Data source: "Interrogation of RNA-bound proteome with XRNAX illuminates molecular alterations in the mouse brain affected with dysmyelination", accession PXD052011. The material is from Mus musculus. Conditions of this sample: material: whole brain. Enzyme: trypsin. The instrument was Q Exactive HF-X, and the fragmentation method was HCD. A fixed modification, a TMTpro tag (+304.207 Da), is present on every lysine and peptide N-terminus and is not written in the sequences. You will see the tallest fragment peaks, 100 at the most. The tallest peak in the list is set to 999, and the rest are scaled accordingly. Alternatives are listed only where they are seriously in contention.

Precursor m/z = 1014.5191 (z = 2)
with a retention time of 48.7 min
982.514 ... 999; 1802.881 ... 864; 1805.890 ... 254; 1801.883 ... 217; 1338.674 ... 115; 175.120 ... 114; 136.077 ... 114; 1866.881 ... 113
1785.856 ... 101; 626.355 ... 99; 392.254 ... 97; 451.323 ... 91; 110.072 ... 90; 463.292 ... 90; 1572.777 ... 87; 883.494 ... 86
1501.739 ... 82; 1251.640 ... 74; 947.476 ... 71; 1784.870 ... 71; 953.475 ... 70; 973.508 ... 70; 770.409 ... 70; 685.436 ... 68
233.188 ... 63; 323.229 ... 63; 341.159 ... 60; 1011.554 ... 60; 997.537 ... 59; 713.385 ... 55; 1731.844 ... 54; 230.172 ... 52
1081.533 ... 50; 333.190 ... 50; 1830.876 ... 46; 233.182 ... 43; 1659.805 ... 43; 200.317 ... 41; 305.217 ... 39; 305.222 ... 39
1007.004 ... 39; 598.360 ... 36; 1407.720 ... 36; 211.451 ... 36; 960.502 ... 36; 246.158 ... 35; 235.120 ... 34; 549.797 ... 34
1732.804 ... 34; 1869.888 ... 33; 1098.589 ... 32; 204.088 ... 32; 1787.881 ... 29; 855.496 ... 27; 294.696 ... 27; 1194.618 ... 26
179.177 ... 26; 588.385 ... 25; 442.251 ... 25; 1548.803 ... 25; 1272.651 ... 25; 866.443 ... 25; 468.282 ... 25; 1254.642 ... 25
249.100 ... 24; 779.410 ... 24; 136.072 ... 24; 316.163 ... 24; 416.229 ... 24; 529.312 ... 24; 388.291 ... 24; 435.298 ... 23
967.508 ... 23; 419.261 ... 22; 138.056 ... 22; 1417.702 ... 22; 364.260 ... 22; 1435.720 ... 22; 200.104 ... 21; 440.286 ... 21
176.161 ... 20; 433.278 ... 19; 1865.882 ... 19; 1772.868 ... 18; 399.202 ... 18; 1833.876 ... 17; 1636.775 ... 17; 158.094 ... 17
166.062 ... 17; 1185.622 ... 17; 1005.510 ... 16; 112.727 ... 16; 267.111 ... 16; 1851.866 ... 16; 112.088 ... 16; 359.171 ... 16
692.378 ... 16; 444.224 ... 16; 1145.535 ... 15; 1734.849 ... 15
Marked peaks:
- y1 +R, 175.12
- y2 +A, 246.16
- y3 +S, 333.19
- y10, 1145.54
- y15, 1636.78
- b1 +S, 392.25
- b2 +A, 463.29
- b3 +Y, 626.36
- b4 +S, 713.39
- b5 +G, 770.41
- b6 +L, 883.49
- b7 +Q, 1011.55
- b8 +S, 1098.59
- b9 +S, 1185.62
- b10 +S, 1272.65
- b11 +Y, 1435.72
- b12 +L, 1548.80
- y1-NH3, 158.09
- y3-NH3, 316.16
- y4-CH4SO, 416.23
- y5-CH4SO, 529.31
- y6-CH4SO, 692.38
- y7-CH4SO, 779.41
- y8-CH4SO, 866.44
- y9-CH4SO, 953.48
- y10-CH4SO, 1081.53
- y11-CH4SO, 1194.62
- y12-CH4SO, 1251.64
- y13-CH4SO, 1338.67
- y14-CH4SO, 1501.74
- y15-CH4SO, 1572.78
- b10-H2O, 1254.64
- b11-H2O, 1417.70
- a1, 364.26
- a2, 435.30
- a3, 598.36
- a6, 855.50
- a11, 1407.72
- p-CH4SO²⁺, 982.51
- p-H2O²⁺, 1005.51
- R-NH3 immonium, 112.09
- Y immonium, 136.08
- tag ion, 305.22
Call: SAYSGLQSSSYLM(ox)SAR
Confidence: 0.99
Could also be: none
Modified residues: oxidation on M13 | Error: +13.9 ppm | Explained intensity: 46% | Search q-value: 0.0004 | Protein match: Neurofilament light polypeptide (Nefl, P08551) | Taxon: Mus musculus | Neutral mass: 2027.024 Da | Order taken from the database: none